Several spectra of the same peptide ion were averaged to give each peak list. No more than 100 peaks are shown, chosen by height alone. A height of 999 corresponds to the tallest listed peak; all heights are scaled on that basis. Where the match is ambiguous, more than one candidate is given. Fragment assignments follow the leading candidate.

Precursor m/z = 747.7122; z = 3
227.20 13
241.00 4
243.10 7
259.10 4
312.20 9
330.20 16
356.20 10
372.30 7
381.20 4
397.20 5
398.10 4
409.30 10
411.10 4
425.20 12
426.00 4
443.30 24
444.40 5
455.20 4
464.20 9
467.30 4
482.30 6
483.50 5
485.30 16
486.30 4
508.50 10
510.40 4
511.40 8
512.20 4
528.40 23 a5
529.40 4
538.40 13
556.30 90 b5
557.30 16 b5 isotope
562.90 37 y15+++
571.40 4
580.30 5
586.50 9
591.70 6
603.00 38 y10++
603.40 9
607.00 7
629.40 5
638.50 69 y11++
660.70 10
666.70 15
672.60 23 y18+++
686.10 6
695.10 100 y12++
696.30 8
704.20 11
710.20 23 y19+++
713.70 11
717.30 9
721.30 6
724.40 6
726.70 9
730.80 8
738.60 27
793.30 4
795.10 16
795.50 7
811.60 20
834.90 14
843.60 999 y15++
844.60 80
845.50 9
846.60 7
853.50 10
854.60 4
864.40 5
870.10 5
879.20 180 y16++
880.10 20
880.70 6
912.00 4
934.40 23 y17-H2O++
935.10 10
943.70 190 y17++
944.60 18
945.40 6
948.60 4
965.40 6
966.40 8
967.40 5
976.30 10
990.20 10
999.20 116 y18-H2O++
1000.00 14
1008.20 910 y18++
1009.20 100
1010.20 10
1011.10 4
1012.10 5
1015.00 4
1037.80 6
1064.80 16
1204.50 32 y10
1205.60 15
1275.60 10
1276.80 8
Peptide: IIEEAPVTIAPAATFHEM[+15.9949]ER
Confidence: 0.99
Also possible: none in contention
Elemental formula: C99H157N25O32S
Monoisotopic mass: 2240.1147 Da
Matched intensity: 76%
Bonds covered: 8 of 19
Species: Schizosaccharomyces pombe
Order taken from the database: P6-T8, P11-R20

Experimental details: This one is from Schizosaccharomyces pombe. Spectra were acquired by CID fragmentation. Fragment masses are of low resolution, good to about 0.5 m/z.